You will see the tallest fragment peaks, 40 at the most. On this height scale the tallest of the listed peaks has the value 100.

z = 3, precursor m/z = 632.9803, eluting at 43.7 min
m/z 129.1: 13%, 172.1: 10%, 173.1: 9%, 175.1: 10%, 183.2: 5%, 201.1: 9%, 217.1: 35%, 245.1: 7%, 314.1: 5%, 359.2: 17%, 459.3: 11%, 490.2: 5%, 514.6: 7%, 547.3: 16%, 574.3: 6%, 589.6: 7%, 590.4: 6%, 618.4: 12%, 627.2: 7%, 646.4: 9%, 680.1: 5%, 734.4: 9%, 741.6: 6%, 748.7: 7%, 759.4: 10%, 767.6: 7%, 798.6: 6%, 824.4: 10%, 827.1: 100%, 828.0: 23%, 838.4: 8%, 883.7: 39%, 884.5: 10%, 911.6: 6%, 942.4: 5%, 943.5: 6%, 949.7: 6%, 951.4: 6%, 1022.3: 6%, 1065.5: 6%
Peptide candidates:
1. MLGNGRLEAMCFDGVKR (confidence 0.99)
Calculated monoisotopic mass: 1895.9168 Da; Precursor mass error: +1.2 ppm; Bond coverage: 10 of 16; Protein: Eukaryotic translation initiation factor 1A, X-chromosomal (Eif1ax, Q8BMJ3); Protein positions: 41-57; Observed mass: 1895.919 Da
Peaks accounted for: y1 175.1, a2 217.1, b2 245.1, y4 459.3, y5 574.3, y16+++ 589.6, precursor-H2O+++ 627.2, y13++ 741.6, b14++ 748.7, y14++ 798.6, y7 824.4, y15++ 827.1, y16++ 883.7, b9 942.4

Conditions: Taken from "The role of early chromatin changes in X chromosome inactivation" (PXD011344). Derived from Mus musculus. Recorded for this sample: strain: TX1072 female embryonic stem cell line or derived clone; material: embryonic stem cell nuclear extract; extract: anti-FLAG immunoprecipitation, on-bead digest. Enzyme: trypsin. For these measurements the instrument was Orbitrap Fusion and fragmentation was done by HCD. Fragment masses are of low resolution, good to about 0.5 m/z.